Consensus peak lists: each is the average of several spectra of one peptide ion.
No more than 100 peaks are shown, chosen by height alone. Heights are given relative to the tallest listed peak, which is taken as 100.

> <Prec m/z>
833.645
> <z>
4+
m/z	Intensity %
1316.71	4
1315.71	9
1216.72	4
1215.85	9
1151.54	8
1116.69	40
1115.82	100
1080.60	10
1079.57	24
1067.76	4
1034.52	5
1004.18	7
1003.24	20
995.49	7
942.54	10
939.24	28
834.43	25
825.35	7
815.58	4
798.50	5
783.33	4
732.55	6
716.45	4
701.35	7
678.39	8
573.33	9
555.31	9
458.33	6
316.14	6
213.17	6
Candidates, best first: {"SVAEADVETSLPQQAFEDVHVHTYTAEETK": "good"}
Molecular formula: C144H219N37O54; Monoisotopic mass: 3330.5528 Da; Share of listed intensity explained: 63%
Ions assigned: 678.39 (y6); 942.54 (y8); 1079.57 (y9); 1315.71 (y11); 939.24 (y16++); 1003.24 (y17++); 1115.82 (y19++); 1215.85 (y21++); 458.33 (b5); 573.33 (b6); 555.31 (b6-H2O); 783.33 (b8-H2O); 1080.60 (y9 M+1); 1316.71 (y11 M+1)

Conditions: The sample material stems from Zea mays. Fragmentation used: HCD. Expect fragment mass errors of up to 0.5 m/z.